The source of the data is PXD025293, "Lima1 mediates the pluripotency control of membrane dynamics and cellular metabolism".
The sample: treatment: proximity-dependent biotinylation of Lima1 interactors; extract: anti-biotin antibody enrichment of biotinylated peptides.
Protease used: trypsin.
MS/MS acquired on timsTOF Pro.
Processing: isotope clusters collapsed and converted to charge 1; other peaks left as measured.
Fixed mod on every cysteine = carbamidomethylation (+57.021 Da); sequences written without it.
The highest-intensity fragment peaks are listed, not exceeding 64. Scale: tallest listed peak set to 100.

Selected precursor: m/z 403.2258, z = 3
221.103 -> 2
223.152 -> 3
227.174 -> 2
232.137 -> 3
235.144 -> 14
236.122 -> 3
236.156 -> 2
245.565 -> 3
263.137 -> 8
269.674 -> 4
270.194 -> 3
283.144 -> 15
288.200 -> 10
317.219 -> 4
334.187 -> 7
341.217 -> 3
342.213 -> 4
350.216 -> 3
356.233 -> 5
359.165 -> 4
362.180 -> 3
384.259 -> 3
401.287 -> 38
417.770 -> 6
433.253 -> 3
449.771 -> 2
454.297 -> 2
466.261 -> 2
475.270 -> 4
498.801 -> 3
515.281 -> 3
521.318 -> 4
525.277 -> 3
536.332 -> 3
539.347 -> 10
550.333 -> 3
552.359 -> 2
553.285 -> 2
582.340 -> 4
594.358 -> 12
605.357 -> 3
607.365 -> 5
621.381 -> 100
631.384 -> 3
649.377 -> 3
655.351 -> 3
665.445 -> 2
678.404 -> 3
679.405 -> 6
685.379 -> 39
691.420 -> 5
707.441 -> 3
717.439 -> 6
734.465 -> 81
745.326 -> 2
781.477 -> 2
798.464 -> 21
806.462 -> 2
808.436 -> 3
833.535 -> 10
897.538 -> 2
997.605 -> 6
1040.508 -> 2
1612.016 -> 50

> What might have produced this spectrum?
FYVIM[Oxidation]HILR (99%)

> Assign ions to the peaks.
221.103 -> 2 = ?
223.152 -> 3 = ?
227.174 -> 2 = ?
232.137 -> 3 = ?
235.144 -> 14 = ?
236.122 -> 3 = ?
236.156 -> 2 = ?
245.565 -> 3 = ?
263.137 -> 8 = ?
269.674 -> 4 = y4++
270.194 -> 3 = y2-H2O
283.144 -> 15 = a2
288.200 -> 10 = y2
317.219 -> 4 = ?
334.187 -> 7 = ?
341.217 -> 3 = ?
342.213 -> 4 = ?
350.216 -> 3 = ?
356.233 -> 5 = ?
359.165 -> 4 = ?
362.180 -> 3 = ?
384.259 -> 3 = y3-NH3
401.287 -> 38 = y3
417.770 -> 6 = ?
433.253 -> 3 = ?
449.771 -> 2 = ?
454.297 -> 2 = ?
466.261 -> 2 = ?
475.270 -> 4 = ?
498.801 -> 3 = ?
515.281 -> 3 = ?
521.318 -> 4 = y4-NH3
525.277 -> 3 = ?
536.332 -> 3 = ?
539.347 -> 10 = ?
550.333 -> 3 = ?
552.359 -> 2 = ?
553.285 -> 2 = ?
582.340 -> 4 = ?
594.358 -> 12 = ?
605.357 -> 3 = ?
607.365 -> 5 = ?
621.381 -> 100 = y5-CH4SO
631.384 -> 3 = ?
649.377 -> 3 = ?
655.351 -> 3 = ?
665.445 -> 2 = ?
678.404 -> 3 = ?
679.405 -> 6 = ?
685.379 -> 39 = y5
691.420 -> 5 = ?
707.441 -> 3 = ?
717.439 -> 6 = ?
734.465 -> 81 = y6-CH4SO
745.326 -> 2 = ?
781.477 -> 2 = ?
798.464 -> 21 = y6
806.462 -> 2 = ?
808.436 -> 3 = ?
833.535 -> 10 = y7-CH4SO
897.538 -> 2 = y7
997.605 -> 6 = ?
1040.508 -> 2 = ?
1612.016 -> 50 = ?

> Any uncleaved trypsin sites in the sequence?
Missed sites: 0.

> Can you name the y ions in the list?
y2, y3, y4, y5, y6 and y7.